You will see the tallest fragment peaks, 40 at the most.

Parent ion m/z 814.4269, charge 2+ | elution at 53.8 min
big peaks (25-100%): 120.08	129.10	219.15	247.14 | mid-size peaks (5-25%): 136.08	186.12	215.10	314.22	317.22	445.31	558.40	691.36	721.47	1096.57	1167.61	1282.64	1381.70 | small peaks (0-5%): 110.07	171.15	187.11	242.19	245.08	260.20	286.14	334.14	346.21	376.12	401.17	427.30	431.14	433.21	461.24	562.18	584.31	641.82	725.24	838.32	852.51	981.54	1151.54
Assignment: FVVDADEMYLKGKL
Probability: 99%
Formula: C75H118N16O22S
Calculated mass: 1626.8327 Da
Precursor mass error: +4.0 ppm
Explained intensity: 88%
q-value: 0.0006
Residues the ladder does not order: F1-V2, K13-L14
Peak assignments:
  260.20 y2 +KL
  317.22 y3 +G
  445.31 y4 +K
  558.40 y5 +L
  721.47 y6 +Y
  852.51 y7 +M
  981.54 y8 +E
  1096.57 y9 +D
  1167.61 y10 +A
  584.31 y10++
  1282.64 y11 +D
  641.82 y11++
  1381.70 y12 +V
  691.36 y12++
  247.14 b2 +FV
  346.21 b3 +V
  461.24 b4 +D
  242.19 y2-H2O
  427.30 y4-H2O
  219.15 a2
  186.12 internal KG
  187.11 internal VD-CO
  215.10 internal VD
  245.08 internal DE
  286.14 internal VDA
  314.22 internal KGK
  376.12 internal DEM
  401.17 internal VDAD
  431.14 internal DADE
  120.08 imm F
  136.08 imm Y

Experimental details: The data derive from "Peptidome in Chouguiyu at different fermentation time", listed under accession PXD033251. Organism: Siniperca chuatsi. The sample: material: fermented fish (Chouguiyu); treatment: spontaneous fermentation; time: 8 days fermentation; extract: peptide extract (0.01 M HCl, ethanol deproteinised). No protease was added before measurement. Data were collected with HCD fragmentation on Q Exactive HF.